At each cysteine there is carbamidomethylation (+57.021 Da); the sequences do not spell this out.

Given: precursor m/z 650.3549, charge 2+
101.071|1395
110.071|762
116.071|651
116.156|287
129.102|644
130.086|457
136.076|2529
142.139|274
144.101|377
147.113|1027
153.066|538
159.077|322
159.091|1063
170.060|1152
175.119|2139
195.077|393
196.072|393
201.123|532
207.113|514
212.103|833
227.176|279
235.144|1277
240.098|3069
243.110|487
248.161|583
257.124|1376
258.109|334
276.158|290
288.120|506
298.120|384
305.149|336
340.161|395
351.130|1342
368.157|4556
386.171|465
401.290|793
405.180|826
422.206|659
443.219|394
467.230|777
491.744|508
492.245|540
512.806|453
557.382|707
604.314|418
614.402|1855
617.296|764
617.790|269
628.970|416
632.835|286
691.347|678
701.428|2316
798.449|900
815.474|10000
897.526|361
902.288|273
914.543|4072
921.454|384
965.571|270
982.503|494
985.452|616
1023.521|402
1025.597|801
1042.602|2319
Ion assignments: 175.12 (y1 +R); 401.29 (y3 +LL); 557.38 (y5 +GV); 614.40 (y6 +G); 701.43 (y7 +S); 815.47 (y8 +N); 914.54 (y9 +V); 1042.60 (y10 +Q); 258.11 (b2 +[Acetyl]-TN); 386.17 (b3 +Q); 798.45 (y8-NH3); 897.53 (y9-NH3); 512.81 (y10-H2O^2+); 240.10 (b2-H2O); 368.16 (b3-H2O); 467.23 (b4-H2O); 116.07 (a1); 227.18 (int LL); 243.11 (int NQ); 101.07 (imm. Q)
What it could be: {"[Acetyl]-TNQVNSGGVLLR": "99%"}
Modified residues: acetylation on the N-terminus | Formula: C54H94N18O19 | Bonds covered: 8 of 11 | From protein: Complement C1q subcomponent subunit C (C1QC, P02747) | Species: Homo sapiens | Neutral mass: 1298.695 Da | Order taken from the database: T1-N2, G8-V9

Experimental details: The origin of the sample is Homo sapiens. Digest: trypsin. The data were collected using HCD fragmentation.